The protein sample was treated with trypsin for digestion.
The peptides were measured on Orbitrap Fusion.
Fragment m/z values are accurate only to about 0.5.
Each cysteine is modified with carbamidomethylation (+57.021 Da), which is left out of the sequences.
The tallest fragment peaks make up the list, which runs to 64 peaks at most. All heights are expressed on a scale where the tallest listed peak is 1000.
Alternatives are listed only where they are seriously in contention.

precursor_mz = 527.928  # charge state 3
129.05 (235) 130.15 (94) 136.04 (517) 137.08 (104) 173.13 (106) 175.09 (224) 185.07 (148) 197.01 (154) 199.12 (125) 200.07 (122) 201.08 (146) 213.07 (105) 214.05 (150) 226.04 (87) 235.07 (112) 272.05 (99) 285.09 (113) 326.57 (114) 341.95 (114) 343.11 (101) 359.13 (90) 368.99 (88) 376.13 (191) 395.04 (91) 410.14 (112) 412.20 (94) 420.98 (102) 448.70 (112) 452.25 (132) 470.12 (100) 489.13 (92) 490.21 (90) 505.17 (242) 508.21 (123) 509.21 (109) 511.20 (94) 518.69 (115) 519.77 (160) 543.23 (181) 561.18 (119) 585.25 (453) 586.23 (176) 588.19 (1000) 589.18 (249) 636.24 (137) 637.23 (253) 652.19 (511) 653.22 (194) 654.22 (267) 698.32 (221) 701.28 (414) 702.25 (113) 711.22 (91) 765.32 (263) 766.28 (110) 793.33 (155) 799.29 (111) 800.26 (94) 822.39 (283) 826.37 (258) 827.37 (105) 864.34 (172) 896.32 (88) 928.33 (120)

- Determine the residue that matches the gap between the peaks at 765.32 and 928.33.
  Difference 163.01, in line with tyrosine (Y) (residue mass 163.06).

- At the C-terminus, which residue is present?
  R, that is, arginine.

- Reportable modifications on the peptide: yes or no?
  Yes. Reportable: oxidation on M9.

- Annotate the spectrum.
    175.09 y1
  376.13 y3
  505.17 y4
  652.19 y5
  765.32 y6
  928.33 y7
  412.20 b4
  654.22 b6
  272.05 y2-NH3
  359.13 y3-NH3
  508.21 b5-H2O
  136.04 immonium Y
  653.22 y5 M+1
  766.28 y6 M+1

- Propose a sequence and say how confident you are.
  * QILGNQYIM[+15.9949]ESNR: secure, 99%

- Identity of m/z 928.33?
  The signal at m/z 928.33 is annotated y7: the last 7 residues (YIMESNR), charge 1+.

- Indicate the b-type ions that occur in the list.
  b4 and b6.